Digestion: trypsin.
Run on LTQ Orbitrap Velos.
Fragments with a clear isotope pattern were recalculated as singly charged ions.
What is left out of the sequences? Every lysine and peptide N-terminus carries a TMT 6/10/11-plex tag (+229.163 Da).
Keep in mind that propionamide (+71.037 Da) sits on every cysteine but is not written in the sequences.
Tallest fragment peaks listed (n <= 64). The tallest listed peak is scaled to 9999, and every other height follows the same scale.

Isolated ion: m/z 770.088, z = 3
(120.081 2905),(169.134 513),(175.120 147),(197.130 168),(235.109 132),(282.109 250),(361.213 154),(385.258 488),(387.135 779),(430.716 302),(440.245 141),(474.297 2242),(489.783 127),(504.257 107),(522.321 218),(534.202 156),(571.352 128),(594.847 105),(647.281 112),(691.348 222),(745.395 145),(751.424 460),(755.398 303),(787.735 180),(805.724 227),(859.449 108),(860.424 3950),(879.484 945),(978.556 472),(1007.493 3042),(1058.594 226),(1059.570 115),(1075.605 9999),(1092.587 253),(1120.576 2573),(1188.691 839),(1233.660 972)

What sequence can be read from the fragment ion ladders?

The precursor appears at m/z 770.088 with charge 3+; its neutral mass is 2307.242 Da.

From the C-terminus, the y series, with water plus one proton (19.018) as its origin:
y1 175.120: +156.102 = R
y3 385.258: +210.138 = possibly L/I + P (order not shown)
y4 522.321: +137.063 = H
y6 751.424: +229.103 = possibly Q + T (order not shown)
y7 879.484: +128.060 = Q
y8 978.556: +99.072 = V
y9 1075.605: +97.049 = P
y10 1188.691: +113.086 = L/I
Last y -> MH+ (whole peptide): 1119.56 = a gap, not read here

b series, N-terminal residue first, counted from a proton (1.007):
b1 361.213: +360.206 = M with the terminal +229.16
b2 474.297: +113.084 = L/I
b3 571.352: +97.055 = P
b4 745.395: +174.043 = C(+71.04)
b5 860.424: +115.029 = D
b6 1007.493: +147.069 = F
b7 1120.576: +113.083 = L/I
b8 1233.660: +113.084 = L/I

Reading, N- to C-terminus: MLPCDFLLPVQ<229.103>H<210.138>R (unresolved stretches are given as masses). L is written for L/I.

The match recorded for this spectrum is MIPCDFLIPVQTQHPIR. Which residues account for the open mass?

TQ accounts for the 229.103 gap (calc. 229.106).
PI accounts for the 210.138 gap (calc. 210.137).
The peptide's calculated mass is 2307.243 Da.

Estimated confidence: firm
Labelled peaks: 120.081: Imm-F, 169.134: internal PV-CO, 175.120: y(1), 197.130: internal PV, 361.213: b(1), 385.258: y(3), 387.135: internal PCD, 440.245: y(7)^2+, 474.297: b(2), 489.783: y(8)^2+, 522.321: y(4), 534.202: internal PCDF, 571.352: b(3), 594.847: y(10)^2+, 745.395: b(4), 751.424: y(6), 860.424: b(5), 879.484: y(7), 978.556: y(8), 1007.493: b(6), 1075.605: y(9), 1092.587: a(7), 1120.576: b(7), 1188.691: y(10), 1233.660: b(8)